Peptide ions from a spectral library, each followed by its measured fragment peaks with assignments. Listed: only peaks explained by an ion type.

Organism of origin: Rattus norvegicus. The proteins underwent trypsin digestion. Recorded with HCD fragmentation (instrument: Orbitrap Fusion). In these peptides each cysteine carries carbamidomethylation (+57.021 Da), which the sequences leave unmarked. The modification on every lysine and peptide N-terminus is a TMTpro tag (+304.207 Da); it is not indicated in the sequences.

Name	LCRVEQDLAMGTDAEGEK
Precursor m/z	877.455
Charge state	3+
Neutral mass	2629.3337
No. | mz | rel. int. | Annotation
1 | 305.215 | 5900 | intact tag
2 | 367.717 | 1396 | b3^2+
3 | 390.304 | 2102 | a1
4 | 418.299 | 4051 | b1
5 | 451.320 | 10000 | y1
6 | 580.363 | 1717 | y2
7 | 603.318 | 5688 | b7^2+
8 | 637.384 | 6319 | y3
9 | 659.859 | 1560 | b8^2+
10 | 660.360 | 1683 | b8^2+ M+1
11 | 695.378 | 1534 | b9^2+
12 | 695.878 | 2297 | b9^2+ M+1
13 | 837.463 | 2355 | y5
14 | 1188.598 | 1527 | b7-17
15 | 1205.626 | 3893 | b7
Assignment confidence: very strong, 99%

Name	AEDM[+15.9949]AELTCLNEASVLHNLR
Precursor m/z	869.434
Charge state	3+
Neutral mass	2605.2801
No. | mz | rel. int. | Annotation
1 | 175.119 | 3250 | y1
2 | 197.129 | 1091 | int. LT-18
3 | 201.087 | 2278 | int. AE
4 | 215.139 | 1040 | int. LT
5 | 244.093 | 1208 | int. NE
6 | 251.150 | 1113 | int. LH
7 | 252.109 | 1460 | int. HN
8 | 262.085 | 1062 | int. TC
9 | 288.203 | 1566 | y2
10 | 305.214 | 2125 | intact tag
11 | 376.251 | 4688 | b1
12 | 385.218 | 1157 | y3-17
13 | 402.246 | 2908 | y3
14 | 505.294 | 2869 | b2
15 | 522.279 | 1149 | y4-17
16 | 539.305 | 4341 | y4
17 | 620.321 | 10000 | b3
18 | 652.389 | 3684 | y5
19 | 703.357 | 2333 | b4-64
20 | 751.457 | 1281 | y6
21 | 767.356 | 5449 | b4
22 | 774.395 | 2455 | b5-64
23 | 838.394 | 3071 | b5
24 | 838.489 | 4050 | y7
25 | 903.438 | 4766 | b6-64
26 | 909.526 | 4529 | y8
27 | 967.436 | 5332 | b6
28 | 1016.524 | 989 | b7-64
29 | 1020.557 | 1102 | y9-18
30 | 1038.569 | 1808 | y9
31 | 1080.518 | 1277 | b7
32 | 1135.585 | 1034 | y10-17
33 | 1152.612 | 3835 | y10
34 | 1265.695 | 1273 | y11
35 | 1425.724 | 1005 | y12
Assignment confidence: very strong, 99%